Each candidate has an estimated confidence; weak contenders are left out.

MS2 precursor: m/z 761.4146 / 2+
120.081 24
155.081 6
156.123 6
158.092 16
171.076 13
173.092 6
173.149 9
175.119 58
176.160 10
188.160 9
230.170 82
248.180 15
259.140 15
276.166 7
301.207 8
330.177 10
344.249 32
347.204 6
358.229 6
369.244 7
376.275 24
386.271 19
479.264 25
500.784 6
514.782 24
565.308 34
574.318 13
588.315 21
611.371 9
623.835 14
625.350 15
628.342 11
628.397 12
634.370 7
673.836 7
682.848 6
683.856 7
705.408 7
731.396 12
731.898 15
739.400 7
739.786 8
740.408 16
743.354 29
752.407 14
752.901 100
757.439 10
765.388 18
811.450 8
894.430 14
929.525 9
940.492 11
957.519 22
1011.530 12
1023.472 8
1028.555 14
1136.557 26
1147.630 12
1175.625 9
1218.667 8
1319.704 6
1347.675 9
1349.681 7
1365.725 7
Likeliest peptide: [TMT6plex]-RLEEAEAFATR
P(correct): 99%
Runners-up: -
Modifications: a TMT 6/10/11-plex tag on the N-terminus
Theoretical neutral mass: 1520.8150 Da
Backbone bonds with an ion: 9 of 10
Specificity: one end was not made by the enzyme
Order not shown by the fragments: A5-E6
Assignments:
120.081 24 imm F
155.081 6 int AT-H2O
156.123 6 none
158.092 16 y1-NH3
171.076 13 none
173.092 6 int AT
173.149 9 none
175.119 58 y1
176.160 10 none
188.160 9 none
230.170 82 intact tag
248.180 15 none
259.140 15 y2-NH3
276.166 7 y2
301.207 8 none
330.177 10 y3-NH3
344.249 32 none
347.204 6 y3
358.229 6 none
369.244 7 none
376.275 24 none
386.271 19 b1
479.264 25 b6++
500.784 6 none
514.782 24 b7++
565.308 34 y5
574.318 13 none
588.315 21 b8++
611.371 9 b3-NH3
623.835 14 b9++
625.350 15 none
628.342 11 none
628.397 12 b3
634.370 7 none
673.836 7 none
682.848 6 none
683.856 7 none
705.408 7 none
731.396 12 none
731.898 15 none
739.400 7 none
739.786 8 none
740.408 16 b4-NH3
743.354 29 none
752.407 14 parent-H2O++
752.901 100 parent-NH3++
757.439 10 b4
765.388 18 y7
811.450 8 b5-NH3
894.430 14 y8
929.525 9 a6
940.492 11 b6-NH3
957.519 22 b6
1011.530 12 b7-NH3
1023.472 8 y9
1028.555 14 b7
1136.557 26 y10
1147.630 12 a8
1175.625 9 b8
1218.667 8 none
1319.704 6 none
1347.675 9 none
1349.681 7 none
1365.725 7 none

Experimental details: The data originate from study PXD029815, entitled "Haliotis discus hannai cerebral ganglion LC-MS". organism=Haliotis discus hannai. Digested with trypsin. MS instrument: LTQ FT | fragmentation: HCD.